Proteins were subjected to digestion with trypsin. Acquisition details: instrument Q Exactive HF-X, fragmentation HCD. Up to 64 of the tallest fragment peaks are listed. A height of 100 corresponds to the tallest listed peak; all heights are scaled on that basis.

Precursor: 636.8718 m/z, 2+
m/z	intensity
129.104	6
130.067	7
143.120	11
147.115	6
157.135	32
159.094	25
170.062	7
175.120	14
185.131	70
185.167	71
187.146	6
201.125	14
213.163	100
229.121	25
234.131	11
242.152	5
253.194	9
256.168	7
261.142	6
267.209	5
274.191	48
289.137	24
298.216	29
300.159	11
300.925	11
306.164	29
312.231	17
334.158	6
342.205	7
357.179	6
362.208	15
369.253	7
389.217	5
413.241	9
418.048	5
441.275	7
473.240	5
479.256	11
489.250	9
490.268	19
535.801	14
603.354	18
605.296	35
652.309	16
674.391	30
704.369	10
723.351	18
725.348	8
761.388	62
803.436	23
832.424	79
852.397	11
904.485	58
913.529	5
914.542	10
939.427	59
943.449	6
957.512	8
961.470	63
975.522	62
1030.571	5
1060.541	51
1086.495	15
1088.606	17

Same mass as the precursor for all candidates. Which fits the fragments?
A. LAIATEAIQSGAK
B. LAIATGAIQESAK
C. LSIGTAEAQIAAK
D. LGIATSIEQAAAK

A

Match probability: 99%
Peak assignments: 129.104 (y1-H2O), 147.115 (y1), 157.135 (a2), 185.131 (b2), 201.125 (y2-NH3), 256.168 (internal-AIA), 298.216 (b3), 362.208 (y4), 369.253 (b4), 473.240 (y5-NH3), 479.256 (y10-H2O++), 490.268 (y5), 535.801 (y11-H2O++), 603.354 (y6), 674.391 (y7), 803.436 (y8), 904.485 (y9), 957.512 (y10-H2O), 975.522 (y10), 1088.606 (y11)
Likely interfering peptide: VLVEAGVSEDVR (2+, m/z 636.85): 175.120 (y1), 213.163 (b2), 274.191 (y2), 312.231 (b3), 389.217 (y3), 441.275 (b4), 605.296 (y5), 704.369 (y6), 761.388 (y7), 832.424 (y8), 961.470 (y9), 1060.541 (y10)